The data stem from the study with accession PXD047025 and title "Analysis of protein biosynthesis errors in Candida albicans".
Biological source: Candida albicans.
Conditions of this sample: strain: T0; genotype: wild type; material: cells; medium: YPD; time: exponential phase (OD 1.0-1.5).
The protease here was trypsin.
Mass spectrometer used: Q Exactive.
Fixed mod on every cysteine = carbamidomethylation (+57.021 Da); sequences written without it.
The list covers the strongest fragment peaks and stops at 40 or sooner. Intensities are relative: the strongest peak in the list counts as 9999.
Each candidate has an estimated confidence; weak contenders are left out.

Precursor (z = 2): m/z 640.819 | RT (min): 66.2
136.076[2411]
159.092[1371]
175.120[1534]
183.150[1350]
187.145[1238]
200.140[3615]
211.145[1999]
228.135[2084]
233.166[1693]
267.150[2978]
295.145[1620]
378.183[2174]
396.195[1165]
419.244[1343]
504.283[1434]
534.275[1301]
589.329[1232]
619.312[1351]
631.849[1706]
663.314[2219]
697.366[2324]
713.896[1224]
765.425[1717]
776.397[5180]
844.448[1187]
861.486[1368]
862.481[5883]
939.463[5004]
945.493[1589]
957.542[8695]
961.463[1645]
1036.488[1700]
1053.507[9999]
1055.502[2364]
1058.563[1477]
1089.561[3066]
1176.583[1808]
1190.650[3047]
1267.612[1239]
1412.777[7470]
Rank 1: NLNYLEDIMR
P(correct): 0.99
Matched intensity: 35%; Backbone bonds with an ion: 7 of 9; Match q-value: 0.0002; From protein: glutathione transferase (GTT11, A0A1D8PJR2); Position in protein: 158-167
Peak identities: 136.076 (Imm-Y); 175.120 (y1); 200.140 (a2); 228.135 (b2); 419.244 (y3); 534.275 (y4); 663.314 (y5); 776.397 (y6); 939.463 (y7); 1036.488 (y8-NH3); 1053.507 (y8)
Apparently also in the isolation window: FFTIPLIKNEVDGGVSGK, 3+, precursor 641.02. Ions: 295.145 (b2); 396.195 (b3); 504.283 (y6); 961.463 (y10); 1089.561 (y11); 1412.777 (y14)